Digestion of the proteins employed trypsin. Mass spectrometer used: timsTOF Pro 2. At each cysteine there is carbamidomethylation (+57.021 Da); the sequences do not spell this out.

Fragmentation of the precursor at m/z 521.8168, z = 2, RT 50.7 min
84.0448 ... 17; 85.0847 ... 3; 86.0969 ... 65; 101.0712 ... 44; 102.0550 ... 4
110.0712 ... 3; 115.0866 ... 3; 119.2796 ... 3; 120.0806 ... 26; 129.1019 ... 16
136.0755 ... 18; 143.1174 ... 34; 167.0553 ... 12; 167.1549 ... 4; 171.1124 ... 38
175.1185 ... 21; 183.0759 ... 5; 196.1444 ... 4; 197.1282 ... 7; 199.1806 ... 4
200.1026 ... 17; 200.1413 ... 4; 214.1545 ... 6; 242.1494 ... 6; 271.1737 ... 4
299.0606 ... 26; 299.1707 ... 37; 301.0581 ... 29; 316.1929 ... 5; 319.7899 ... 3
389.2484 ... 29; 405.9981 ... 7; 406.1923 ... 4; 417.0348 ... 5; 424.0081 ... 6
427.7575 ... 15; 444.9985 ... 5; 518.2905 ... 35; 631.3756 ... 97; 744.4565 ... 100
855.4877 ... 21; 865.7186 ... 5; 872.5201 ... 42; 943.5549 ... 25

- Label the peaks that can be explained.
  175.12 y1 +R, 389.25 y3 +TL, 518.29 y4 +E, 631.38 y5 +L, 316.19 y5^2+, 744.46 y6 +L, 872.52 y7 +Q, 943.55 y8 +A, 171.11 b2 +VA, 299.17 b3 +Q, 855.49 y7-NH3, 427.76 y7-H2O^2+, 143.12 a2, 271.17 a3, 200.10 internal-AQ, 214.15 internal-QL-CO, 242.15 internal-QL, 84.04 E-H2O immonium, 86.10 L/I immonium, 101.07 Q immonium, 102.06 E immonium

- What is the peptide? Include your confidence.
  VAQLLETLR
Chance of being right: 0.99
Also possible: -

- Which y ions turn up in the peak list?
  y1, y3, y4, y5, y6, y7 and y8.

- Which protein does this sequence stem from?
  Trichocyst matrix protein (GSPATT00023679001, A0E5D5), residues 225 to 233 (other genes whose proteins hold it: 2).

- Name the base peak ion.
  The annotation at m/z 744.4565 is y6, which stands for the last 6 residues (LLETLR), charge 1+.